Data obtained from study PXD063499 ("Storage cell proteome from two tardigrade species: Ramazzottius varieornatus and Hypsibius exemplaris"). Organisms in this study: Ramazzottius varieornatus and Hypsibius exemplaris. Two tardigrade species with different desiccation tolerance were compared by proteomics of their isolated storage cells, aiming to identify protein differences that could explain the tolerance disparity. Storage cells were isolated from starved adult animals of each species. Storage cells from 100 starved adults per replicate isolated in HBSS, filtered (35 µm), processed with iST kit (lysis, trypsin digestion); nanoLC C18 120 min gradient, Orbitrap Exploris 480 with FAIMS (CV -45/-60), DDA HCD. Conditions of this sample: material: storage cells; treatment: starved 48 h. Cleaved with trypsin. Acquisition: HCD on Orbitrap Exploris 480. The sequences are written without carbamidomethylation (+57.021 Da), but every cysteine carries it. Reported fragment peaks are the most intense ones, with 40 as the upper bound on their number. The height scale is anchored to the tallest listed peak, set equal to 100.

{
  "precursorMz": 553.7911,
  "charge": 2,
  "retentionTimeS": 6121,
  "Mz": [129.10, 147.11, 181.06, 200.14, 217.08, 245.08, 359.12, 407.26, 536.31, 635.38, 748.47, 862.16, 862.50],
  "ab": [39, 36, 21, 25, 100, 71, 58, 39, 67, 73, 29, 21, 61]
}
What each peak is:
ion	m/z
y1	147.11
y3	407.26
y4	536.31
y5	635.38
y6	748.47
y7	862.50
b2	245.08
b3	359.12
y1-H2O	129.10
a2	217.08
Rank 1: DENLVEFLK (99%)
Mods: none | Source protein: SAHS8 (RvY_02430-1, A0A1D1UJQ1) | Position in protein: 46-54 | Species: Ramazzottius varieornatus | Order not fixed by the main ion series: D1-E2, F7-L8